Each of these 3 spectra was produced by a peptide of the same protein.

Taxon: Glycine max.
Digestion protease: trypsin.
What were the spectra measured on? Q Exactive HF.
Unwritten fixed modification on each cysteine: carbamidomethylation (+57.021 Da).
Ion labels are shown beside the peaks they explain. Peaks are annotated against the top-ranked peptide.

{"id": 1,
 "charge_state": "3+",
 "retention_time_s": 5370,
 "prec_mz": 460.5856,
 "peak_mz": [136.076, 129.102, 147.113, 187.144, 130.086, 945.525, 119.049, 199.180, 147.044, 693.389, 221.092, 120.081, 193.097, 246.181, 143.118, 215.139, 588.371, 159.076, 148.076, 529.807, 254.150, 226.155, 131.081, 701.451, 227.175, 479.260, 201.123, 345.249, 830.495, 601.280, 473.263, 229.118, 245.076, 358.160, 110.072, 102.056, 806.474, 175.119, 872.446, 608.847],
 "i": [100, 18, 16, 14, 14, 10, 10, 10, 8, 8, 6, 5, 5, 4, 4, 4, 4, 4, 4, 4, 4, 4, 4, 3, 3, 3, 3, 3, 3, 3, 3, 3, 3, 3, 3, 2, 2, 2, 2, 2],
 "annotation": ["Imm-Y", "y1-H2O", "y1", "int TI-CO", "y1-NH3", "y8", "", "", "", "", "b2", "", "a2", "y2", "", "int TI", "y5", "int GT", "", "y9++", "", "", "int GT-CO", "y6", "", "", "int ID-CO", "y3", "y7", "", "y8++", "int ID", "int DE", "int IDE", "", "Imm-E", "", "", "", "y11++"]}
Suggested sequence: YGTIDELKDVVK, probability 99%

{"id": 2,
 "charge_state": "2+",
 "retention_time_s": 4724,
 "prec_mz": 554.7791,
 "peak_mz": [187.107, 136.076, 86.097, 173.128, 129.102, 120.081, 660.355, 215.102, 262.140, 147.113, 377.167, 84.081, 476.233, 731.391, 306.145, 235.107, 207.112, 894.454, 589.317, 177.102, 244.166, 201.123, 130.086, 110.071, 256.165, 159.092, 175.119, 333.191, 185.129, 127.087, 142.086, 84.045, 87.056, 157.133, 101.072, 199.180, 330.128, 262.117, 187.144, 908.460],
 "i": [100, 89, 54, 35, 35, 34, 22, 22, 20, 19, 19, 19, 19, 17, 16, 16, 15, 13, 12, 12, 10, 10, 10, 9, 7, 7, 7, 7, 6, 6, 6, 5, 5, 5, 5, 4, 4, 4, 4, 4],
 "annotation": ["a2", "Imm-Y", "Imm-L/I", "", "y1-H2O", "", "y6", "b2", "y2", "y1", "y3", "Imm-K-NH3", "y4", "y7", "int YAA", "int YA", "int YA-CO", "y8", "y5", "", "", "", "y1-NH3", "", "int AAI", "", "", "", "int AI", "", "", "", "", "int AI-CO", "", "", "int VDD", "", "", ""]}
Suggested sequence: DVYAAIVDDK, probability 99%

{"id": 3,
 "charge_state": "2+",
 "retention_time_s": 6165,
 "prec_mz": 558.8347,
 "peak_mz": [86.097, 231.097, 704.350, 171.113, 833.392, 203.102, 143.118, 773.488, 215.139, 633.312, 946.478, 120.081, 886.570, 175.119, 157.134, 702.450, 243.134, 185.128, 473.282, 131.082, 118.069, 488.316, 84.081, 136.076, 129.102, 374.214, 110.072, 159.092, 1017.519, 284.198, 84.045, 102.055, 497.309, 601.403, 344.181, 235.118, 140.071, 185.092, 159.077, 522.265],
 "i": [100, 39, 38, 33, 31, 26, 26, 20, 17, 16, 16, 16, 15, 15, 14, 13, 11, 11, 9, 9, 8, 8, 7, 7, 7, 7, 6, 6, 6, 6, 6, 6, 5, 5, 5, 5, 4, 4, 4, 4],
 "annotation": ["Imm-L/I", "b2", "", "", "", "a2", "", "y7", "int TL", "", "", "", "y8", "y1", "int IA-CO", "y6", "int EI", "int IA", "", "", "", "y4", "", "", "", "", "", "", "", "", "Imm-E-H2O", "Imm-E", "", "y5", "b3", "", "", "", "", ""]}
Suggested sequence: TEIATLISIR, probability 99%
Probably co-isolated: VALEACVQAR, 2+, precursor 558.79. Ions: b2 171.113, b3 284.198, y3 374.214, y4 473.282, y5 633.312, y6 704.350, y7 833.392, y8 946.478, y9 1017.519

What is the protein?
alpha-amylase (LOC100788193, A0A0R0IUQ7).

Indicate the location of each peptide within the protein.
YGTIDELKDVVK (592-603), TEIATLISIR (851-860), DVYAAIVDDK (879-888).

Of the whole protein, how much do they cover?
The covered part amounts to 32 of 922 residues (3%).